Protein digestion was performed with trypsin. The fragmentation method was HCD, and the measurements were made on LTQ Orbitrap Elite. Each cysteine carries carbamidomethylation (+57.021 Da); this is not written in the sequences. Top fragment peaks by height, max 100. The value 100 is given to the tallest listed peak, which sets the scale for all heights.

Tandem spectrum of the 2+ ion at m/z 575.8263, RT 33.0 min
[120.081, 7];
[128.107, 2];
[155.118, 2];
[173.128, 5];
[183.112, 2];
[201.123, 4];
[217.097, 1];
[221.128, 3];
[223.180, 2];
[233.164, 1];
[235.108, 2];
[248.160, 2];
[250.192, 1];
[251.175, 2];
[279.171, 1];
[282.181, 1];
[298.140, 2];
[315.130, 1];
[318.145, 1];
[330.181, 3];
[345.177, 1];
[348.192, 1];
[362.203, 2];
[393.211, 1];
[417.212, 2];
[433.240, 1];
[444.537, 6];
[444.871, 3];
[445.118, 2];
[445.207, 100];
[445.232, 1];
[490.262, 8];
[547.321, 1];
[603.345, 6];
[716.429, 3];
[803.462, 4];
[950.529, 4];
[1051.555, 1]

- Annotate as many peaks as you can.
  y(2) +TK	248.16
y(3) +N	362.20
y(4) +A	433.24
y(5) +G	490.26
y(6) +L	603.35
y(7) +L	716.43
y(8) +S	803.46
y(9) +F	950.53
b(2) +VT	201.12
b(3) +F	348.19
y(3)-NH3	345.18
b(2)-H2O	183.11
b(3)-H2O	330.18
b(4)-H2O	417.21
a(2)	173.13
imm. F	120.08

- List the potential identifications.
  1. VTFSLLGANTK (99%)

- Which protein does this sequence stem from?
  Ribosome-inactivating protein momorcochin-S (P20655), residues 2 to 12.

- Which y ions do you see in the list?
  y2, y3, y4, y5, y6, y7, y8 and y9.

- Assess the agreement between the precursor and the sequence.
  That is an error of -1.2 ppm, since the calculated m/z is 575.8270.